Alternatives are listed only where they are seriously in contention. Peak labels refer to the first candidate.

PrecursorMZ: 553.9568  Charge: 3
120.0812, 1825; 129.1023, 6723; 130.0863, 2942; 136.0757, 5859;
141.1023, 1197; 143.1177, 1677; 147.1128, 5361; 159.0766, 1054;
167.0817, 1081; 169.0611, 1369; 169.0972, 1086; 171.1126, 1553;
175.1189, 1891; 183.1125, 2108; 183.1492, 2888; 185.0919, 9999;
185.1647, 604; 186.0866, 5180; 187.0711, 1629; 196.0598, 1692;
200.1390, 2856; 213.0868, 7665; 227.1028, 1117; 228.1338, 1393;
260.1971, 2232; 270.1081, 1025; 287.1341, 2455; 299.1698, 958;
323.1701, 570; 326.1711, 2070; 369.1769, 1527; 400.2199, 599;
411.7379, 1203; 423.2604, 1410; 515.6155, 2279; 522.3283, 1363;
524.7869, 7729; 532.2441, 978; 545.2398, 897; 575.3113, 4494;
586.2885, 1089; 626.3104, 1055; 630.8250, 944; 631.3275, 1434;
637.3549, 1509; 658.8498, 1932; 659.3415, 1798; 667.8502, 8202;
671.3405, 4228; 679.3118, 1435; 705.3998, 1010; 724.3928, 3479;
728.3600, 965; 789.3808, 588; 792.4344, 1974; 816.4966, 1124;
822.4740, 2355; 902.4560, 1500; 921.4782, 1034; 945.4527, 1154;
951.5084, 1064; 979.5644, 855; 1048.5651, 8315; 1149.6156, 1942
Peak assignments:
147.1128 → y1+ +K
260.1971 → y2+ +L
423.2604 → y3+ +Y
522.3283 → y4+ +V
637.3549 → y5+ +D
822.4740 → y7+ +GK
411.7379 → y7++
951.5084 → y8+ +E
1048.5651 → y9+ +P
524.7869 → y9++
1149.6156 → y10+ +T
575.3113 → y10++
667.8502 → y12++ +GQ
724.3928 → y13++ +I
515.6155 → y14+++ +P
213.0868 → b2+ +DP
326.1711 → b3+ +I
129.1023 → y1-H2O+
130.0863 → y1-NH3+
630.8250 → y11-NH3++
658.8498 → y12-H2O++
659.3415 → y12-NH3++
185.0919 → a2+
143.1177 → internal-IG-CO
159.0766 → internal-EG-CO
169.0611 → internal-EG-H2O
171.1126 → internal-IG
186.0866 → internal-GQ
187.0711 → internal-EG
227.1028 → internal-PE
287.1341 → internal-GQT
299.1698 → internal-IGQ
400.2199 → internal-IGQT
626.3104 → internal-PEGKDV
136.0757 → imm(Y)
631.3275 → y11-NH3++ isotope
Likeliest peptide: DPIGQTPEGKDVYLK
Probability correct: 0.99
Modified residues: none
Calculated mass: 1658.8516 Da
Share of listed intensity explained: 74%
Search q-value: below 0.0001
Organism: Paracoccus denitrificans
Neutral mass: 1658.849 Da

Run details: The sample was obtained from Paracoccus denitrificans SD1. Sample details: material: cells. Cleavage enzyme: trypsin. Mass spectrometer: Orbitrap Exploris 480. Fragmentation method: HCD.